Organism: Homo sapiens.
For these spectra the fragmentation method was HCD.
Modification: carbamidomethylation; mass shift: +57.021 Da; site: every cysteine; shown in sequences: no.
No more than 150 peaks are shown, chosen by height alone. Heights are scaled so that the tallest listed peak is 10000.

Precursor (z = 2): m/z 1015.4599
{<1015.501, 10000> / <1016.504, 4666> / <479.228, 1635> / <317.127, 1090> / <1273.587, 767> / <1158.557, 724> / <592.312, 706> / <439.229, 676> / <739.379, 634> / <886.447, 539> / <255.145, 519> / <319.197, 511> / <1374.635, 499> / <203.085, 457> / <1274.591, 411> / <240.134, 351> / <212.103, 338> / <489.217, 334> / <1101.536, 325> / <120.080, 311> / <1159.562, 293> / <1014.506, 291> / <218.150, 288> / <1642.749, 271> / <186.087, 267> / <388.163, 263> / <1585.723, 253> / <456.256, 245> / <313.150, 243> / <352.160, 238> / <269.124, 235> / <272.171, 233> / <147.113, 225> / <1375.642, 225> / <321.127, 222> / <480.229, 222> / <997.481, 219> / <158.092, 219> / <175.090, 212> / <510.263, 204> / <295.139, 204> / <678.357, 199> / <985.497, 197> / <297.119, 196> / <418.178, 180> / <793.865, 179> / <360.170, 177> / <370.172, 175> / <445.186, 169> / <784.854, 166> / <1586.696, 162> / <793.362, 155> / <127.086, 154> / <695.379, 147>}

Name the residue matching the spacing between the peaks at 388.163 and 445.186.
The spacing comes out at 57.023. That corresponds to glycine (G), residue mass 57.021.

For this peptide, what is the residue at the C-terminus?
Residue: lysine (K).

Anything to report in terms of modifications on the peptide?
Yes, this peptide carries deamidation on N9.

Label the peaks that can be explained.
immonium F 120.080
y1 147.113
int(AN-CO) 158.092
a2 175.090
int(AN) 186.087
b2 203.085
int(PN) 212.103
y2 218.150
int(GPN) 269.124
int(PNT-H2O) 295.139
int(PNT) 313.150
b3 317.127
y3 319.197
a4 360.170
int(GPNT) 370.172
b4 388.163
b5 445.186
y4 479.228
y4+i 480.229
y5 592.312
y6 739.379
y14-NH3²⁺ 784.854
y14²⁺ 793.362
y14²⁺+i 793.865
y7 886.447
y8-NH3 997.481
y9 1101.536
y10 1158.557
y10+i 1159.562
y11 1273.587
y11+i 1274.591
y12 1374.635
y12+i 1375.642
y14 1585.723
y15 1642.749

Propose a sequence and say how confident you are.
MANAGPNTN[+0.9840]GSQFFICTAK (almost certain)